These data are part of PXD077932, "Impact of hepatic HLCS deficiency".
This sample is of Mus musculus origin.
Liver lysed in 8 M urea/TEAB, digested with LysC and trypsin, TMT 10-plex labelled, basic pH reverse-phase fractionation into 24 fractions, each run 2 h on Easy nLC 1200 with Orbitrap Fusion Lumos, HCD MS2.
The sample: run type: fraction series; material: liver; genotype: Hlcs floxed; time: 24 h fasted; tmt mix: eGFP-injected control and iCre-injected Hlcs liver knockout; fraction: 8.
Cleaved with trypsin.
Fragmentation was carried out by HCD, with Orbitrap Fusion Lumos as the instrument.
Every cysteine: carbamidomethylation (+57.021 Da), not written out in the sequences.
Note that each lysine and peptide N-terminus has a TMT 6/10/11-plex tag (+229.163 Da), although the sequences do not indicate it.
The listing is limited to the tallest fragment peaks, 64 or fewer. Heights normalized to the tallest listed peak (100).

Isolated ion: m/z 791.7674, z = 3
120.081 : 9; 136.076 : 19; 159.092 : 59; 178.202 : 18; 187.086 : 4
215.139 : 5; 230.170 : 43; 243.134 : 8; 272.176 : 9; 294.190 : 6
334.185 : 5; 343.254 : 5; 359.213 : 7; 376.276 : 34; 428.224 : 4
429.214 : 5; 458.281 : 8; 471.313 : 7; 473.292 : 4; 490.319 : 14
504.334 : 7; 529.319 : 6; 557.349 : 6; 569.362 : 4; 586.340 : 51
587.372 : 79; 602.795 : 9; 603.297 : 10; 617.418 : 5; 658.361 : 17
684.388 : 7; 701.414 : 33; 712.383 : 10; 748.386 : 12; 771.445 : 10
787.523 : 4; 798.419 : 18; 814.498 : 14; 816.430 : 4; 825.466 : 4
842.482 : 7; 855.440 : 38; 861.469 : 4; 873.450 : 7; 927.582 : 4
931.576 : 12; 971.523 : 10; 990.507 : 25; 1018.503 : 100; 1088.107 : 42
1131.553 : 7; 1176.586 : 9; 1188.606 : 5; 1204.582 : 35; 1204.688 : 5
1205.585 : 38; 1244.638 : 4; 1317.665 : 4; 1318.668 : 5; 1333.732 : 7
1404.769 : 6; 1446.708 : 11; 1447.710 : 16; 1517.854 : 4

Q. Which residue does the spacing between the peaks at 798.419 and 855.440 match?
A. The gap amounts to 57.021; the matching residue is glycine (G) at residue mass 57.021.

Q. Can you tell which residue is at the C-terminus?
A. K (lysine).

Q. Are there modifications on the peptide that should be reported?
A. No, none.

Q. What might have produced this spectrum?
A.
1. IQDPDGYWIEILNPNK [99%]

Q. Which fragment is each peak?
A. imm. Y = 136.08, imm. W = 159.09, int. IE-CO = 215.14, cleaved tag = 230.17, int. IE = 243.13, y3++ = 294.19, b1 = 343.25, y1 = 376.28, int. WIE = 429.21, b2 = 471.31, y2-NH3 = 473.29, y2 = 490.32, y3-H2O = 569.36, b3 = 586.34, y3 = 587.37, y4-NH3 = 684.39, y4 = 701.41, b5 = 798.42, y5 = 814.50, b6 = 855.44, y6 = 927.58, a7 = 990.51, b7 = 1018.50, a8 = 1176.59, b8 = 1204.58, b8 M+1 = 1205.59, b9 = 1317.67, b9 M+1 = 1318.67, b10 = 1446.71, b10 M+1 = 1447.71

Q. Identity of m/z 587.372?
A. The signal at m/z 587.372 corresponds to y3, namely the last 3 residues (PNK), charge 1+.

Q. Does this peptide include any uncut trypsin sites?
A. None were missed.

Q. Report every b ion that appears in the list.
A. b1, b2, b3, b5, b6, b7, b8, b9 and b10.

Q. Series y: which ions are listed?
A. y1, y2, y3, y4, y5 and y6.